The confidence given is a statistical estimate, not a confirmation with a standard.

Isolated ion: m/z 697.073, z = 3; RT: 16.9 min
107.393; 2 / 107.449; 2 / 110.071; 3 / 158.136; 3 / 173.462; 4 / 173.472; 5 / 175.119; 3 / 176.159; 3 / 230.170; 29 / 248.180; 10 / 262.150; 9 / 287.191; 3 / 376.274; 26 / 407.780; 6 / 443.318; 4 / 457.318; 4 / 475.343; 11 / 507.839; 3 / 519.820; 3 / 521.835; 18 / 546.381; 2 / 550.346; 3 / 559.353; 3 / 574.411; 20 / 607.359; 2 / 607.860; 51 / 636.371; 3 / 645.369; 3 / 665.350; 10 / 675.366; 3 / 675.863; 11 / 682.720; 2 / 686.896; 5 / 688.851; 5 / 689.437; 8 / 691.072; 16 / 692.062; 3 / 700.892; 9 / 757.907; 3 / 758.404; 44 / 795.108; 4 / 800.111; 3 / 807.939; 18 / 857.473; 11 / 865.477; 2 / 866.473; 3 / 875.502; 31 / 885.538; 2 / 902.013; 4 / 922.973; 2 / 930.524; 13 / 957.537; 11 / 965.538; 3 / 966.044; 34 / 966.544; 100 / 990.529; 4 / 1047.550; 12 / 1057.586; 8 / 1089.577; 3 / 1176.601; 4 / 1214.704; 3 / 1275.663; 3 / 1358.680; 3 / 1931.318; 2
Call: (+229.16)-GGLK(+229.16)VEGDGEDVVK(+229.16)
Match confidence: 99%
Lower-ranked matches: nothing close
Molecular formula: C83[13C]12H160N19[15N]3O29; Intensity explained: 53%; Protein: Uncharacterized protein (CTHT_0000280, G0RXT1); Order taken from the database: G2-K4
Ion assignments:
  376.274 y1
  475.343 y2
  574.411 y3
  689.437 y4
  875.502 y6
  990.529 y7
  1047.550 y8
  1176.601 y9
  1275.663 y10
  902.013 y13 2+
  287.191 b1
  407.780 b4 2+
  457.318 b5 2+
  521.835 b6 2+
  550.346 b7 2+
  1214.704 b8
  607.860 b8 2+
  636.371 b9 2+
  700.892 b10 2+
  758.404 b11 2+
  807.939 b12 2+
  857.473 b13 2+
  691.072 prec-H2O 3+
  230.170 tag ion

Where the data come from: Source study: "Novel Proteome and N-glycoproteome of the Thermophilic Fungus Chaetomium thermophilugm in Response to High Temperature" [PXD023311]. This sample is of Thermochaetoides thermophila origin. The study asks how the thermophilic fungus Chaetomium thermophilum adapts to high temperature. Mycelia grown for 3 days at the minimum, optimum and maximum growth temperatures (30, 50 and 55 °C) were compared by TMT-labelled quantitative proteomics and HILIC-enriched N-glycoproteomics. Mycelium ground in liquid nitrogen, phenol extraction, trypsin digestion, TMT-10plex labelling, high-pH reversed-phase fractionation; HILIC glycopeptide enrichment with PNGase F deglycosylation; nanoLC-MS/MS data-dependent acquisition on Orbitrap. Experimental condition: strain: CGMCC 3.17990; material: mycelium; medium: CCM medium; time: 3 days growth; temperature: 30, 50 and 55 °C mixed in one TMT set; fraction: 9. For digestion, trypsin was used. MS2 spectra: HCD, acquired on Q Exactive Plus.